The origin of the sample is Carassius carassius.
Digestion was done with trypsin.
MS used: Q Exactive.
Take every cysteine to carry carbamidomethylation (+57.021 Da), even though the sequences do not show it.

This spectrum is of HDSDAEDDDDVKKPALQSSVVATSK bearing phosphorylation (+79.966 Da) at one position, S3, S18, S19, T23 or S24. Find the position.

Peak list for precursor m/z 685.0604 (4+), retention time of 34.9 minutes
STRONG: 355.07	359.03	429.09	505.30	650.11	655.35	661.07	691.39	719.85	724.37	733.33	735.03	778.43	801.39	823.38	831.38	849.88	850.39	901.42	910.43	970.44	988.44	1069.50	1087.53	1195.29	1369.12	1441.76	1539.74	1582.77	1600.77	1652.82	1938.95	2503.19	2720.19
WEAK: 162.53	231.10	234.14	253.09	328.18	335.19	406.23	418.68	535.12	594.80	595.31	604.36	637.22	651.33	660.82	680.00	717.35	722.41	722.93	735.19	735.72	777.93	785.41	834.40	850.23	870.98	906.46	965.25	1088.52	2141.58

Ion evidence (b6 at 735.19, y8 at 778.43 and b10 at 1195.29) fits S3, not S18. On the basis of y7 at 691.39, y8 at 778.43 and b10 at 1195.29, the site that fits is S3, not S19. y5 at 505.30, y8 at 778.43 and b10 at 1195.29: consistent with S3, not with T23. The modification is on S3: HDS[Phospho]DAEDDDDVKKPALQSSVVATSK.

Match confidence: almost certain, 99%
Explained peaks:
* 234.14 = y2
* 335.19 = y3
* 406.23 = y4
* 505.30 = y5
* 604.36 = y6
* 691.39 = y7
* 778.43 = y8
* 253.09 = b2
* 535.12 = b4
* 735.19 = b6
* 850.23 = b7
* 965.25 = b8
* 1195.29 = b10
* 637.22 = b6-H3PO4